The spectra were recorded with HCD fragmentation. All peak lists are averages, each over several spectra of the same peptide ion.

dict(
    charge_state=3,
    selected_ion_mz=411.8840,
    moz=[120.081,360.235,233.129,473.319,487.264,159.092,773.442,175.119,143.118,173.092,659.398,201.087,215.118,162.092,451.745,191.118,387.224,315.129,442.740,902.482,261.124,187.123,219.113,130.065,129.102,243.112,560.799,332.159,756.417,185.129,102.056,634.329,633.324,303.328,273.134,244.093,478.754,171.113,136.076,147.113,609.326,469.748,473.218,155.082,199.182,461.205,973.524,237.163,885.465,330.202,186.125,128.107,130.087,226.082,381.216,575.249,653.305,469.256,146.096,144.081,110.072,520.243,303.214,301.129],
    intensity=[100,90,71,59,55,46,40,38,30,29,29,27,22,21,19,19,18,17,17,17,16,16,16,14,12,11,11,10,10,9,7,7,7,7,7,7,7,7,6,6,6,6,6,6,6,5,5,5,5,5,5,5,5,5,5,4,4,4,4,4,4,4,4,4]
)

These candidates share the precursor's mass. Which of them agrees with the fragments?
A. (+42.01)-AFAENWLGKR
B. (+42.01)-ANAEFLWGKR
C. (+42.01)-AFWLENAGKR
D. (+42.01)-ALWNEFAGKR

Result: A, (+42.01)-AFAENWLGKR. Series b and y, matched ions: 18 for A, 7 for B, 7 for C and 4 for D.

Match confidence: very strong, 99%
Annotation:
175.119  y1
303.214  y2
360.235  y3
473.319  y4
237.163  y4 2+
659.398  y5
330.202  y5 2+
773.442  y6
387.224  y6 2+
902.482  y7
451.745  y7 2+
973.524  y8
487.264  y8 2+
560.799  y9 2+
261.124  b2
332.159  b3
461.205  b4
575.249  b5
756.417  y6-NH3
885.465  y7-NH3
442.740  y7-H2O 2+
478.754  y8-NH3 2+
243.112  b2-H2O
233.129  a2
143.118  internal-LG-CO
171.113  internal-LG
173.092  internal-AE-CO
186.125  internal-GK
191.118  internal-FA-CO
201.087  internal-AE
219.113  internal-FA
226.082  internal-EN-H2O
244.093  internal-EN
273.134  internal-NW-CO
301.129  internal-NW
315.129  internal-AEN
102.056  imm(E)
120.081  imm(F)
159.092  imm(W)